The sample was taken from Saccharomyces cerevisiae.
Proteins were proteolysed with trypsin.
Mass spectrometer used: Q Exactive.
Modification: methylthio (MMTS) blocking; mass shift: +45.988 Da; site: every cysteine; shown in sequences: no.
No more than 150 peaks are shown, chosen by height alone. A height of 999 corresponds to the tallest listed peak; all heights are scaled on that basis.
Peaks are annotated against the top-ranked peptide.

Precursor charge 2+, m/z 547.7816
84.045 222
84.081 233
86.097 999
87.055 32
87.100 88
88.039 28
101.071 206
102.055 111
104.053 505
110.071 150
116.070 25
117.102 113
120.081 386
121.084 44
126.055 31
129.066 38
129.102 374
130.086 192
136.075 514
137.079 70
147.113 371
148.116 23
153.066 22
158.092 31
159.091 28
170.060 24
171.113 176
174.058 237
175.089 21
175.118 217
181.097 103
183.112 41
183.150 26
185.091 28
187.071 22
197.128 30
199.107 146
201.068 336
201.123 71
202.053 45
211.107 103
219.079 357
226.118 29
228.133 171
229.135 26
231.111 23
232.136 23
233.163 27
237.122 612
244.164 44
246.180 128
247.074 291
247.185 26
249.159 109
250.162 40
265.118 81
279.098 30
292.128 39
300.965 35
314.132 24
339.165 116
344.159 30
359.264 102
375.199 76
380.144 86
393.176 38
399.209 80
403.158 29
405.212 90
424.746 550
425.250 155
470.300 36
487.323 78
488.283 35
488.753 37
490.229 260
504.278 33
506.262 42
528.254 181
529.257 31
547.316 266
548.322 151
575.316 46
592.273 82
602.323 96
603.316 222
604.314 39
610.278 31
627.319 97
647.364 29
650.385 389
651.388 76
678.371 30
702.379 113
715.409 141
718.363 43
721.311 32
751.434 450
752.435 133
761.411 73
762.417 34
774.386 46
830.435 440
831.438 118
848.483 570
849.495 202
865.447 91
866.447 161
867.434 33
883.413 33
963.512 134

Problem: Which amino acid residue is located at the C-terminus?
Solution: The residue is lysine (K).

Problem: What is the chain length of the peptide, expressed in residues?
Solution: Residues: 9.

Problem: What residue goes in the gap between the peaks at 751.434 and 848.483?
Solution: Difference 97.049, in line with proline (P) (residue mass 97.053).

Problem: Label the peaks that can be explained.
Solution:
Imm-L/I: 86.097
TY-28 internal: 237.122
y7: 848.483
y7^2: 424.746
Imm-Y: 136.075
Imm-M: 104.053
y6: 751.434
y5: 650.385
y1-18: 129.102
y1: 147.113
a2: 219.079
b2: 247.074
PTYQ internal: 490.229
Imm-K-17: 84.081
PTYQL internal: 603.316
Imm-Q-17: 84.045
Imm-Q: 101.071
y1-17: 130.086
PT-28 internal: 171.113
y7^2 M+1: 425.250
PT internal: 199.107
y8: 963.512
y6 M+1: 752.435
y2: 246.180
PTYQLV internal: 702.379
PT-18 internal: 181.097
y3: 359.264
YQL internal: 405.212
Imm-L/I M+1: 87.100
TY internal: 265.118
y4: 487.323
y5 M+1: 651.388
Imm-Y M+1: 137.079
y4^2: 244.164
TYQL internal: 506.262
YQ internal: 292.128
PTYQL internal M+1: 604.314
TYQ internal: 393.176
y4-17: 470.300
YQLV internal: 504.278
Imm-D: 88.039
y2 M+1: 247.185
DPT internal: 314.132
y1 M+1: 148.116

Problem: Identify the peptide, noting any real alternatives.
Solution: MDPTYQLVK
Posterior probability: 0.99
Runners-up: nothing close

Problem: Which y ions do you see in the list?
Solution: y1, y2, y3, y4, y5, y6, y7 and y8.

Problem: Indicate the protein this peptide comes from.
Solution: U3 small nucleolar RNA-associated protein 22 (UTP22, P53254), residues 1143 to 1151.

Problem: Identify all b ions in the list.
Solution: b2.

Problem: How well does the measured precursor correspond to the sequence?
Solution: The error is +0.8 ppm, given a calculated m/z of 547.7812.